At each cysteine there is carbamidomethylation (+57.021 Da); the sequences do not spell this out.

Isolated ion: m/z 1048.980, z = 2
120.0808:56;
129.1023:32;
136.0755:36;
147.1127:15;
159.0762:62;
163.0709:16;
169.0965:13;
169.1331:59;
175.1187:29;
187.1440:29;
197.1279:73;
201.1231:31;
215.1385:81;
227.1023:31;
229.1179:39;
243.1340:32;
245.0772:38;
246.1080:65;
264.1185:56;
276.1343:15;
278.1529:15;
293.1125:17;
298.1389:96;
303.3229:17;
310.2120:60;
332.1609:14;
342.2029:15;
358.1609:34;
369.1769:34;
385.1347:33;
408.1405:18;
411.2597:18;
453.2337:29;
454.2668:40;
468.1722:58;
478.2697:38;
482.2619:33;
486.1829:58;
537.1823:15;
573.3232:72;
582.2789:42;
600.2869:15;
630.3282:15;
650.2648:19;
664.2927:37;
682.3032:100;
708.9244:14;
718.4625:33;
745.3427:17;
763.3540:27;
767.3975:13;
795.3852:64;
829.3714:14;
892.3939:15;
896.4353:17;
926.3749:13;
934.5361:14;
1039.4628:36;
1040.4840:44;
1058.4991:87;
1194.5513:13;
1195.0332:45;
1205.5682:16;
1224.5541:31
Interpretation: ELLDEYEFPGDDTPIVTGS (strong)
Molecular formula: C93H137N19O36
Explained intensity: 42%
Bond coverage: 8 of 18
Observed mass: 2095.945 Da
Specificity: one end was not made by the enzyme
Ions assigned: 120.08 (imm. F) | 136.08 (imm. Y) | 163.07 (y2) | 215.14 (a2) | 243.13 (b2) | 246.11 (y3-H2O) | 264.12 (y3) | 310.21 (int PIV) | 342.20 (int LLD) | 358.16 (int LDE) | 385.13 (int PGDD) | 408.14 (int DEY) | 411.26 (int TPIV) | 453.23 (b4-H2O) | 486.18 (int PGDDT) | 537.18 (int DEYE) | 573.32 (y6) | 582.28 (b5-H2O) | 600.29 (b5) | 745.34 (b6-H2O) | 763.35 (b6) | 892.39 (b7) | 1039.46 (b8) | 1058.50 (y11) | 1205.57 (y12)

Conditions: Conditions of this sample: organism: microbial mat metagenome (Epsilon- and Gammaproteobacteria); material: filamentous microbial biofilm; setting: shallow-water marine gas vent, about 3 m depth; extract: total protein, Laemmli buffer and urea, in-gel trypsin digest; method: label-free nanoLC-MS/MS, C18, Q Exactive HF, data-dependent acquisition. Digestion enzyme: trypsin.